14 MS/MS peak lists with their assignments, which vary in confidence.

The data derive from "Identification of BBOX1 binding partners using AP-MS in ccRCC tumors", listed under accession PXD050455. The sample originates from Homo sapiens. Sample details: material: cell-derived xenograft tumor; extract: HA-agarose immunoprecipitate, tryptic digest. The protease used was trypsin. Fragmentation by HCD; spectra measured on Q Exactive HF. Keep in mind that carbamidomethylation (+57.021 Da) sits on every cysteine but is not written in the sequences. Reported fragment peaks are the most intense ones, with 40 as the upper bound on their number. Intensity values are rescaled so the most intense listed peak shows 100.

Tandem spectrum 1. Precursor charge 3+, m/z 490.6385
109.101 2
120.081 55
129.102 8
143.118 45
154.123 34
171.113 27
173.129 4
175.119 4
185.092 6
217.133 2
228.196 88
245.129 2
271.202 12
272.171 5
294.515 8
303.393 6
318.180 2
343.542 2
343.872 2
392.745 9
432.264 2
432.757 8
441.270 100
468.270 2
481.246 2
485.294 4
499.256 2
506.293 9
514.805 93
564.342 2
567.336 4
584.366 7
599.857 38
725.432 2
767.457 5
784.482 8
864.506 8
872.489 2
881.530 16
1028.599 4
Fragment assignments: none
Assignment: unknown
Neutral mass: 1468.894 Da

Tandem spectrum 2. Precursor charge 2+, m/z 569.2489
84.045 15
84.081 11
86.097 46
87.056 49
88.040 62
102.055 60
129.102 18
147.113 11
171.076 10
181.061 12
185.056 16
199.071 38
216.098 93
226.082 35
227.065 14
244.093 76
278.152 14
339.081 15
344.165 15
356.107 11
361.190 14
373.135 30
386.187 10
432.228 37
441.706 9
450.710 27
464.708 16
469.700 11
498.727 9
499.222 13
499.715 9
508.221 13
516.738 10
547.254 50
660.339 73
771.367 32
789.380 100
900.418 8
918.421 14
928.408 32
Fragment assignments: none
Assignment: unidentified
Neutral mass: 1136.483 Da

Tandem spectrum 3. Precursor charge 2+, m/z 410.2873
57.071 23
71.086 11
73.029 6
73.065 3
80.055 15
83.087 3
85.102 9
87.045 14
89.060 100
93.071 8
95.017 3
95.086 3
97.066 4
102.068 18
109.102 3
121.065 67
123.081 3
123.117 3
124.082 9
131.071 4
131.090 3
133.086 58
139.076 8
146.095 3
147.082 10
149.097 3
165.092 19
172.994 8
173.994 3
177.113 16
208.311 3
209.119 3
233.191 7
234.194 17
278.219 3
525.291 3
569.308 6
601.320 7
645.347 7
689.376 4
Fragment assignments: none
Assignment: no reliable match
Neutral mass: 818.560 Da

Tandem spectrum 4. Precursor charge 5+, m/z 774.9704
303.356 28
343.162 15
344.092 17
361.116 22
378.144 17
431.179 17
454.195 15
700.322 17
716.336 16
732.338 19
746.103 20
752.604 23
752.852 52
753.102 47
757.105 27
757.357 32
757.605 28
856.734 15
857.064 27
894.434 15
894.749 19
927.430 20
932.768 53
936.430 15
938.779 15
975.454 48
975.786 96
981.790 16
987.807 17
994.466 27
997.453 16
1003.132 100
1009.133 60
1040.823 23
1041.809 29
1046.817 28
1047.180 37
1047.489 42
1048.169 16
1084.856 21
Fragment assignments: 378.144 (y3 +NNM), 975.454 (y16 2+), 431.179 (b4), 856.734 (b22 3+), 894.434 (b23 3+ +L), 932.768 (b24 3+ +D), 1009.133 (b26 3+ +QT), 1046.817 (b27 3+ +L), 361.116 (y3-NH3), 716.336 (y6-NH3), 857.064 (b22 3+ 13C)
Assignment: SIDDLEEKVAHAKEENLSM(+15.99)HQM(+15.99)LDQTLLELNNM (90%)
Formula: C161H264N44O60S3
Calculated mass: 3869.8122 Da
Neutral mass: 3869.816 Da

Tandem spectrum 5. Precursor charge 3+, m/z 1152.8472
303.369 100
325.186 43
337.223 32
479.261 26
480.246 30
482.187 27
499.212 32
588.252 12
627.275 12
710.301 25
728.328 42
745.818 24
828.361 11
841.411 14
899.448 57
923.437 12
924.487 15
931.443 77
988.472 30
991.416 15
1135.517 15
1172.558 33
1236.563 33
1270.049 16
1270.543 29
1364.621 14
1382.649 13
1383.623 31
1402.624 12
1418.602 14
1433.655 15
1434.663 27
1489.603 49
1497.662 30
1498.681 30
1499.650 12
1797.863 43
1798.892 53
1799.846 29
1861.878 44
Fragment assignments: 480.246 (y4), 627.275 (y5 +M(+15.99)), 728.328 (y6 +T), 841.411 (y7 +L), 988.472 (y8 +F), 1135.517 (y9 +M(+15.99)), 1236.563 (y10 +T), 1383.623 (y11 +F), 1497.662 (y12 +N), 1861.878 (y16), 931.443 (y16 2+), 1172.558 (y10-CH4SO), 899.448 (y16-CH4SO 2+), 325.186 (internal-PIN), 479.261 (internal-PGPIN)
Assignment: NPTDEYLDAMMNEAPGPINFTM(+15.99)FLTM(+15.99)FGEK (90%)
Formula: C152H226N34O50S4
Calculated mass: 3455.5070 Da
From protein: Myosin regulatory light chain 12A (MYL12A, P19105)
Neutral mass: 3455.520 Da

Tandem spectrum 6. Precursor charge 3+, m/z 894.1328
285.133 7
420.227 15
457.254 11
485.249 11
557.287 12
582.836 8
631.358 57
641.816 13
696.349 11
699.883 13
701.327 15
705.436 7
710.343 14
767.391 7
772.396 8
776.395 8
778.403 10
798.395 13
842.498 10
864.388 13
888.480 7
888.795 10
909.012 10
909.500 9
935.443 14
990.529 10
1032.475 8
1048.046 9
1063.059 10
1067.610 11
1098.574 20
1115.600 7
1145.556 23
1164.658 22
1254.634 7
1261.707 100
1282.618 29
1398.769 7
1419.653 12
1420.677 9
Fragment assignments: 420.227 (y3 +CIK), 557.287 (y4 +H), 1067.610 (y9), 1164.658 (y10 +P), 582.836 (y10 2+), 1261.707 (y11 +P), 631.358 (y11 2+), 1398.769 (y12 +H), 699.883 (y12 2+), 909.012 (y16 2+), 990.529 (y17 2+ +Y), 1048.046 (y18 2+ +D), 1098.574 (y19 2+ +T), 778.403 (y20 3+ +H), 485.249 (b4), 701.327 (b6 +TD), 864.388 (b7 +Y), 1032.475 (b9 +PA), 1145.556 (b10 +L), 1282.618 (b11 +H), 641.816 (b11 2+), 710.343 (b12 2+ +H), 798.395 (b14-H2O 2+), 457.254 (a4), 285.133 (internal-FH)
Assignment: LSFHTDYPALHHPPGVQLLHCIK (99%)
Formula: C124H186N34O31S
Calculated mass: 2679.3744 Da
From protein: Gamma-butyrobetaine dioxygenase (BBOX1, O75936)
Neutral mass: 2679.377 Da

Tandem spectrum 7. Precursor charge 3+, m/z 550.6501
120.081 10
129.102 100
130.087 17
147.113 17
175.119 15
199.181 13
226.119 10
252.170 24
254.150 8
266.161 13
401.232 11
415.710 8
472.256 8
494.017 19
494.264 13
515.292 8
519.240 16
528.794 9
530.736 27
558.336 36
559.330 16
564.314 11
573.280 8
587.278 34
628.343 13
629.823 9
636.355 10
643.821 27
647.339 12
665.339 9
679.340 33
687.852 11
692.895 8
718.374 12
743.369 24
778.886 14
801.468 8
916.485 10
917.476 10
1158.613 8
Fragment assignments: 175.119 (y1 +R), 558.336 (y5), 401.232 (y7 2+ +DK), 916.485 (y8 +D), 515.292 (y9 2+ +L), 1158.613 (y10 +E), 636.355 (y11 2+ +I), 692.895 (y12 2+ +I), 266.161 (b2 +HK)
Assignment: HKIIELDDKGQVVR (99%)
Formula: C72H124N22O22
Calculated mass: 1648.9261 Da
From protein: Gamma-butyrobetaine dioxygenase (BBOX1, O75936)
Neutral mass: 1648.928 Da

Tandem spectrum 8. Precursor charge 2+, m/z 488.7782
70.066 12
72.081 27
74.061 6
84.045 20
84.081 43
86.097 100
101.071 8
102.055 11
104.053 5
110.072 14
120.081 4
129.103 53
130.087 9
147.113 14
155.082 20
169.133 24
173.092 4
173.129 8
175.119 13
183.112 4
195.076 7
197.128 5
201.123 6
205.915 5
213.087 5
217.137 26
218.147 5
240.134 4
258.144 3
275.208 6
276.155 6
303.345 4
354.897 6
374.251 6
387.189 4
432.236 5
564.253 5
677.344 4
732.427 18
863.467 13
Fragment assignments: none
Assignment: none found
Neutral mass: 975.542 Da

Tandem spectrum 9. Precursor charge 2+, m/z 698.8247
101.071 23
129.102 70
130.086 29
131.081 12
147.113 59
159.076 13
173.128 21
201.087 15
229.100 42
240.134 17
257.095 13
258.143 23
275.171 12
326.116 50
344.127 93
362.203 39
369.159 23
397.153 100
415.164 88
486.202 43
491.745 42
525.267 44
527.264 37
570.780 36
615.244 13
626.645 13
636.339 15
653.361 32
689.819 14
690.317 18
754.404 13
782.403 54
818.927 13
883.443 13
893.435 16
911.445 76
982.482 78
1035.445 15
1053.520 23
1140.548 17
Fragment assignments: none
Assignment: not identified
Neutral mass: 1395.635 Da

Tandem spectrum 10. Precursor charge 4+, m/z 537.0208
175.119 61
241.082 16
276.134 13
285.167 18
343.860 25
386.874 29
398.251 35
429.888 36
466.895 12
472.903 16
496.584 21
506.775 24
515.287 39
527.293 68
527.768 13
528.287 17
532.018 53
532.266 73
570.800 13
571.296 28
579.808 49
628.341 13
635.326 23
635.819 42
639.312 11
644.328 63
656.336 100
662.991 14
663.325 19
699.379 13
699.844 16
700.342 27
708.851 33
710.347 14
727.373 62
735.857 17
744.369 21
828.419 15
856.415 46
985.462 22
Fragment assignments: none
Assignment: unknown
Neutral mass: 2144.054 Da

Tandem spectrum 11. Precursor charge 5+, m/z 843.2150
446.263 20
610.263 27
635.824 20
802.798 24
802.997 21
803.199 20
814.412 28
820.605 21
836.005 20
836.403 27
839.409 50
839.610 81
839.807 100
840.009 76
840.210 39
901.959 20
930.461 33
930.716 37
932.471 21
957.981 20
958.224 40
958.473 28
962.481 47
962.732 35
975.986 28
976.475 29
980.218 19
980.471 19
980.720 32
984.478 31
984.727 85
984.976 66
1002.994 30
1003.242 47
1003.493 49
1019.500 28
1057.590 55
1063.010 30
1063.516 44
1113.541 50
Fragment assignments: none
Assignment: no reliable match
Neutral mass: 4211.039 Da

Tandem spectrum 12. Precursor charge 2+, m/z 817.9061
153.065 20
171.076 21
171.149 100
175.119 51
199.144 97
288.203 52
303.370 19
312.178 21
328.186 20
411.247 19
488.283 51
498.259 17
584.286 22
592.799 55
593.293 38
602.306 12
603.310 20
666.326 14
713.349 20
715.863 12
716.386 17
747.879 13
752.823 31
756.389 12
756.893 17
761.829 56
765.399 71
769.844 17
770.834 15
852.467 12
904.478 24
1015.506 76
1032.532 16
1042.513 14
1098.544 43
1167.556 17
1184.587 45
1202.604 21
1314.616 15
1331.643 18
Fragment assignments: none
Assignment: no peptide assigned
Neutral mass: 1633.798 Da

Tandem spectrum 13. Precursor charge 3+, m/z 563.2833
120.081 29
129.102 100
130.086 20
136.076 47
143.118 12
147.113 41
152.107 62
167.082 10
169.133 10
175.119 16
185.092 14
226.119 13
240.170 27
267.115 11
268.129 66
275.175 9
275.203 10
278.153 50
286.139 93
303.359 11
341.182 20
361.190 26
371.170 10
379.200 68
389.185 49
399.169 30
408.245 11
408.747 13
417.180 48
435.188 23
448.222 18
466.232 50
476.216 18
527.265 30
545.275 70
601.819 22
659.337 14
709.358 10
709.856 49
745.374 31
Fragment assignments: none
Assignment: unknown
Neutral mass: 1686.828 Da

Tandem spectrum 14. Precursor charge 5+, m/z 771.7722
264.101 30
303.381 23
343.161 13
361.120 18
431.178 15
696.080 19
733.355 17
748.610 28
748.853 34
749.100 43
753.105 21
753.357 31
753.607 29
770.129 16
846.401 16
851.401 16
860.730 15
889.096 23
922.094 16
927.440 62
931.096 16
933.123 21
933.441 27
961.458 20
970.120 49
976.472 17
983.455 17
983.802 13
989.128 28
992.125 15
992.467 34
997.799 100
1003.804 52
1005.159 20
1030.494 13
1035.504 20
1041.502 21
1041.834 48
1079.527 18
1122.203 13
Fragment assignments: 264.101 (y2 +NM), 733.355 (y6), 431.178 (b4), 851.401 (b22 3+), 889.096 (b23 3+ +L), 927.440 (b24 3+ +D), 970.120 (b25 3+ +Q), 1003.804 (b26 3+ +T), 1041.502 (b27 3+ +L), 1122.203 (b29 3+ +LE), 361.120 (y3-NH3), 1041.834 (b27 3+ 13C)
Assignment: SIDDLEEKVAHAKEENLSMHQM(+15.99)LDQTLLELNNM (45%) or SIDDLEEKVAHAKEENLSM(+15.99)HQMLDQTLLELNNM (40%)
The doubt is over which residue is modified.
Neutral mass: 3853.825 Da